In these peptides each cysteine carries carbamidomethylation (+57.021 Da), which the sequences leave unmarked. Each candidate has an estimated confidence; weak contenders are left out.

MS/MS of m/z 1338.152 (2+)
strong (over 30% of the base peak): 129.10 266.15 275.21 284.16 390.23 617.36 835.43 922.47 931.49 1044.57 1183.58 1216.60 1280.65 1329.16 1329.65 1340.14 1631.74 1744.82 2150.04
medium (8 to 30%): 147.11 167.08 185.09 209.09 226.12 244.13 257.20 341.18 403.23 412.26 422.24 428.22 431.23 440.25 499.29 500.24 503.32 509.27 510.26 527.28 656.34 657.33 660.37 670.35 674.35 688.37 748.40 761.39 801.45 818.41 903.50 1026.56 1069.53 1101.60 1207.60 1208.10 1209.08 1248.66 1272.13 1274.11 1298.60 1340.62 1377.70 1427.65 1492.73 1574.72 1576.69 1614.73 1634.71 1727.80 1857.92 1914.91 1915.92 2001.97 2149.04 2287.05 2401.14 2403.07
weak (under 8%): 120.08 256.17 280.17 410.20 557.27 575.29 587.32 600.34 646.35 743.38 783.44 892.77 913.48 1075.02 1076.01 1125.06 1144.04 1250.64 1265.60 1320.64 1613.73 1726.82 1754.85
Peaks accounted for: Imm-F = 120.08; y1-H2O = 129.10; y1 = 147.11; internal PS-H2O = 167.08; internal PS = 185.09; b2-H2O = 226.12; b2 = 244.13; y2-H2O = 257.20; internal PSV-H2O = 266.15; y2 = 275.21; internal PSV = 284.16; b3 = 341.18; y3 = 390.23; b4-H2O = 410.20; internal KPSV = 412.26; b4 = 428.22; internal PSVF = 431.23; a5 = 499.29; y4 = 503.32; b5-H2O = 509.27; b5-NH3 = 510.26; b5 = 527.28; internal PSVFSG = 575.29; y5-NH3 = 600.34; y5 = 617.36; a6 = 646.35; b6-H2O = 656.34; b6 = 674.35; b7-H2O = 743.38; y6 = 748.40; b7 = 761.39; b8 = 818.41; y7 = 835.43; a9 = 903.50; b9-H2O = 913.48; y8 = 922.47; b9 = 931.49; b10-H2O = 1026.56; b10 = 1044.57; y9 = 1069.53; y19^2 = 1075.02; b11 = 1101.60; y10 = 1183.58; y22^2 = 1216.60; b12 = 1248.66; y23-NH3^2 = 1272.13; y23^2 = 1280.65; y11 = 1298.60; parent-H2O^2 = 1329.16; parent-NH3^2 = 1329.65; b13 = 1377.70; y12 = 1427.65; b14 = 1492.73; y13 = 1574.72; y14-H2O = 1613.73; y14 = 1631.74; y15-H2O = 1726.82; y15-NH3 = 1727.80; y15 = 1744.82; y16 = 1857.92; y18 = 2001.97; y19 = 2149.04; y19 isotope = 2150.04
Peptide matches:
  DKPSVFSGLLGFEDNFSSMNLDKK, 99%
Elemental formula: C119H183N29O39S
Calculated mass: 2674.2949 Da
Explained intensity: 78%
Precursor neutral mass: 2674.289 Da

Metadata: The sample was taken from Homo sapiens. The protease used was trypsin. Fragmented using HCD.